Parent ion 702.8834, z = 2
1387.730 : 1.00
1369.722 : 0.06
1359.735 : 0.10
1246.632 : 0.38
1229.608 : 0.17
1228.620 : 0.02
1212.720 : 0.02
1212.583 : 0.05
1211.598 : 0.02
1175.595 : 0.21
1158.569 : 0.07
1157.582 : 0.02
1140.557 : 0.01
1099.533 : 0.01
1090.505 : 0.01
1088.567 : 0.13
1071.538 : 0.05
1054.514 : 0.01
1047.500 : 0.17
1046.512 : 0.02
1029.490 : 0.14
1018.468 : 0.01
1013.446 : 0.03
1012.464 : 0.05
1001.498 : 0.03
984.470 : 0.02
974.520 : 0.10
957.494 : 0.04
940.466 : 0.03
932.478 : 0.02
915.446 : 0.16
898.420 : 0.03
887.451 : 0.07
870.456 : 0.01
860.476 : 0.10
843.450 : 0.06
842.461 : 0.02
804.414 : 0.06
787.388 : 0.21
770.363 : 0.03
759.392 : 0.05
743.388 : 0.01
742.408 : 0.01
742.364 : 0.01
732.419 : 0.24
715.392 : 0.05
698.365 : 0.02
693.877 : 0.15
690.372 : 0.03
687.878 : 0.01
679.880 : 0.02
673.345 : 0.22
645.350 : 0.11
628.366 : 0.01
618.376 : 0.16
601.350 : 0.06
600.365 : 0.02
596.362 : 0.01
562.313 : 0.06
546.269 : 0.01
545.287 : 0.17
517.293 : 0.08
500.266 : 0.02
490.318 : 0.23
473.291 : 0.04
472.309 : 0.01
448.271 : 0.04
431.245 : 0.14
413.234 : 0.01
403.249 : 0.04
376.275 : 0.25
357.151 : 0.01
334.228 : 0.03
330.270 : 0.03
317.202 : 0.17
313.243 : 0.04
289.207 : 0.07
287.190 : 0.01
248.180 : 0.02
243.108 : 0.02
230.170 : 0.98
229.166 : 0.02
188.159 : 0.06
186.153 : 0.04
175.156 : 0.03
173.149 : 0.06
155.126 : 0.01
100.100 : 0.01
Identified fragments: 376.275 y1 +K(tmt) | 490.318 y2 +N | 618.376 y3 +Q | 732.419 y4 +N | 860.476 y5 +Q | 974.520 y6 +N | 1088.567 y7 +N | 317.202 b1 +(tmt)-S | 431.245 b2 +N | 545.287 b3 +N | 673.345 b4 +Q | 787.388 b5 +N | 915.446 b6 +Q | 1029.490 b7 +N | 472.309 y2-H2O | 473.291 y2-NH3 | 600.365 y3-H2O | 601.350 y3-NH3 | 715.392 y4-NH3 | 843.450 y5-NH3 | 957.494 y6-NH3 | 1071.538 y7-NH3 | 413.234 b2-H2O | 770.363 b5-NH3 | 898.420 b6-NH3 | 1012.464 b7-NH3 | 289.207 a1 | 403.249 a2 | 517.293 a3 | 645.350 a4 | 759.392 a5 | 887.451 a6 | 1001.498 a7 | 693.877 precursor-H2O 2+ | 243.108 int NQ | 357.151 int NNQ | 230.170 tag ion
First choice: (tmt)-SNNQNQNK(tmt) (confident)
Modified residues: a TMT 6/10/11-plex tag on the N-terminus and a TMT 6/10/11-plex tag on K8
Molecular formula: C51[13C]8H99N17[15N]2O20
Mass error: -0.0 ppm
Bonds covered: 7 of 7
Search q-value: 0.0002
Protein: Translation initiation factor IF-2 (infB, P65133)
Taxon: Staphylococcus aureus

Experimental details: The sample is from Staphylococcus aureus. Recorded for this sample: tmt mix: ticagrelor doses and temperatures (2D thermal proteome profiling). Digest: trypsin. Note that the instrument was Q Exactive.